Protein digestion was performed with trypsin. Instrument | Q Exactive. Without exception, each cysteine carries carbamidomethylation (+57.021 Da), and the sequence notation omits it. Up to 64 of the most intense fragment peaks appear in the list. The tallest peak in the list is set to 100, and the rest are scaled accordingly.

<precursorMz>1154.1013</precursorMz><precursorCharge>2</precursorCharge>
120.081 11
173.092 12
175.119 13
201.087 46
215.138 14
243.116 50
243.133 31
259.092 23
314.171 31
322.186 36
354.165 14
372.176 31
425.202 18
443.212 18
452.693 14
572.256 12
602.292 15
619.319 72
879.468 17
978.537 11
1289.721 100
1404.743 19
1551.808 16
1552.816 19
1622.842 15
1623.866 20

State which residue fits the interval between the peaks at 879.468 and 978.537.
Gap: 99.069 | Match: valine (V) | Residue mass: 99.068

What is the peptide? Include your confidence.
1. AELEEIAFDPTLVFIPAEFR | confident

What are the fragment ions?
1289.721 y11, 619.319 y5, 201.087 b2, 322.186 y2, 372.176 internal ELE, 243.133 internal EL, 314.171 b3, 259.092 internal EE, 1552.816 y13 M+1, 1404.743 y12, 443.212 b4, 425.202 b4-H2O, 879.468 y7, 1551.808 y13, 602.292 y5-NH3, 1622.842 y14, 215.138 internal TL, 354.165 internal ELE-H2O, 175.119 y1, 572.256 b5, 173.092 a2, 120.081 imm F, 978.537 y8